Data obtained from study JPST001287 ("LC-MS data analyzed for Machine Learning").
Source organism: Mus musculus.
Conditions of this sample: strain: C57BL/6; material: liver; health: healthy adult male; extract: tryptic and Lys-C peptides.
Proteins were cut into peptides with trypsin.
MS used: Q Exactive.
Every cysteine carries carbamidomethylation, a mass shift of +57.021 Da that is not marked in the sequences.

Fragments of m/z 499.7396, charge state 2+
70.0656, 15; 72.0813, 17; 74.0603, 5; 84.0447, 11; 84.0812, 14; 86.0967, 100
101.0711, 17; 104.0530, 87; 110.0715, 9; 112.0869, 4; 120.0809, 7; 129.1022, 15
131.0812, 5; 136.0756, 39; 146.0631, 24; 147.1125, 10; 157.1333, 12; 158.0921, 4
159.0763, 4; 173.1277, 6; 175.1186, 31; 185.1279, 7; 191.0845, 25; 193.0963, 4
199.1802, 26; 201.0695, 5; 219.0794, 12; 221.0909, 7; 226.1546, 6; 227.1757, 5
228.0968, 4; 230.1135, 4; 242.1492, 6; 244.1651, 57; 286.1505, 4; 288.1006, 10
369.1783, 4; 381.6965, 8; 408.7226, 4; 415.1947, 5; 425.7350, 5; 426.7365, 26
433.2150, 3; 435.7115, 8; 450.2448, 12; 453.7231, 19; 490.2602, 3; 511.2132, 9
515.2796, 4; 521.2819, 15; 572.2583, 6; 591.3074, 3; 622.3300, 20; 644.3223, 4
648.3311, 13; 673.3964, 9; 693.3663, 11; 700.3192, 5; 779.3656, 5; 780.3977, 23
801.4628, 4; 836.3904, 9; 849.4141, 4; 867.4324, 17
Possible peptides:
* MSSATAFQR (99%)
Theoretical neutral mass: 997.4651 Da | Mass error: -0.5 ppm | Intensity explained: 38% | Bonds covered: 7 of 8 | Source protein: Microsomal glutathione S-transferase 1 (Mgst1, Q91VS7) | Position in protein: 30-38 | Specificity: one end was not made by the enzyme
Fragment matches:
m/z 104.0530: imm. M
m/z 175.1186: y1
m/z 191.0845: a2
m/z 780.3977: y7
m/z 622.3300: y5
m/z 867.4324: y8
m/z 101.0711: imm. Q
m/z 521.2819: y4
m/z 450.2448: y3
m/z 219.0794: b2
m/z 693.3663: y6
m/z 84.0447: imm. Q-NH3
m/z 288.1006: b3-H2O
m/z 381.6965: y7-H2O^2
m/z 120.0809: imm. F
m/z 201.0695: b2-H2O
m/z 74.0603: imm. T
m/z 286.1505: y2-NH3
m/z 158.0921: y1-NH3
m/z 112.0869: imm. R-NH3
m/z 849.4141: y8-H2O
m/z 433.2150: y3-NH3